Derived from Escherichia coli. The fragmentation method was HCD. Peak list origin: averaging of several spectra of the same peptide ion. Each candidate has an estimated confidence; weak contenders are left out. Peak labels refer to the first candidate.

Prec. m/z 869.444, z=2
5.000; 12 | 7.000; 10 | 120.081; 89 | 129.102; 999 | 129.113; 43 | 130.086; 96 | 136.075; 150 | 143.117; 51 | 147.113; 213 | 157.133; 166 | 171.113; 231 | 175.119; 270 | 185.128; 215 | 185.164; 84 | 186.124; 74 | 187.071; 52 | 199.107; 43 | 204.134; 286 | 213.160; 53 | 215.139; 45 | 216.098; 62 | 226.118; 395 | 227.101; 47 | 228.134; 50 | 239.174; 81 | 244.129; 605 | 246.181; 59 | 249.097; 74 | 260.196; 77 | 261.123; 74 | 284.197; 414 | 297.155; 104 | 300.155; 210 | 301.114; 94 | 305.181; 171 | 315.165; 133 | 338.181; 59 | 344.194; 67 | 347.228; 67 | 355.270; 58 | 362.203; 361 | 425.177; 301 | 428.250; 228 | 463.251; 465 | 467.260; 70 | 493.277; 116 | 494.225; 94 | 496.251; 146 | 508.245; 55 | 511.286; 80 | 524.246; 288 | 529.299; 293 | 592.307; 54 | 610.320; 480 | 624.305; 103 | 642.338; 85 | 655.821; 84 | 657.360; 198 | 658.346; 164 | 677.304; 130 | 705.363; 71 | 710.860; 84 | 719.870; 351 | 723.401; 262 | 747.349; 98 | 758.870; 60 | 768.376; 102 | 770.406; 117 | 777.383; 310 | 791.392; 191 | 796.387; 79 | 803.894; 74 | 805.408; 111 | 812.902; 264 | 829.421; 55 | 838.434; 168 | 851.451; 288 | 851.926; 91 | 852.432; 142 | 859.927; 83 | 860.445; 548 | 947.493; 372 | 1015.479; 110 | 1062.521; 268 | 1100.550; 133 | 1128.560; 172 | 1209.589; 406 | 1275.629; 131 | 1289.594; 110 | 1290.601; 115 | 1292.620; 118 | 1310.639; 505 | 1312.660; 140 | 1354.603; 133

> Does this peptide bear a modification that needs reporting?
No.

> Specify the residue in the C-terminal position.
It is lysine (K).

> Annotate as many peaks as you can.
147.11 y1 +K; 204.13 y2 +G; 305.18 y3 +T; 362.20 y4 +G; 463.25 y5 +T; 610.32 y6 +F; 723.40 y7 +L; 947.49 y9 +SH; 1062.52 y10 +D; 1209.59 y11 +F; 1310.64 y12 +T; 655.82 y12^2; 719.87 y13^2 +K; 777.38 y14^2 +D; 812.90 y15^2 +A; 185.13 b2 +IA; 300.16 b3 +D; 428.25 b4 +K; 529.30 b5 +T; 791.39 b7 +FD; 1015.48 b9 +SH; 508.25 b9^2; 1128.56 b10 +L; 1275.63 b11 +F; 796.39 b15^2; 129.10 y1-H2O; 130.09 y1-NH3; 186.12 y2-H2O; 344.19 y4-H2O; 592.31 y6-H2O; 1292.62 y12-H2O; 710.86 y13-H2O^2; 768.38 y14-H2O^2; 803.89 y15-H2O^2; 511.29 b5-H2O; 758.87 b14-H2O^2; 157.13 a2; 187.07 int. AD; 216.10 int. GTG; 244.13 int. DK; 315.17 int. ADK; 338.18 int. SHL; 120.08 immonium F

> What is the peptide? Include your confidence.
IADKTFDSHLFTGTGK 99%

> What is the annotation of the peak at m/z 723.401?
m/z 723.401 is y7: the last 7 residues (LFTGTGK), charge 1+.

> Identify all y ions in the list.
y1, y2, y3, y4, y5, y6, y7, y9, y10, y11, y12, y13, y14 and y15.

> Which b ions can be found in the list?
b2, b3, b4, b5, b7, b9, b10, b11 and b15.

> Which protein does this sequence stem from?
Thiazole synthase (thiG, P30139), residues 4 to 19.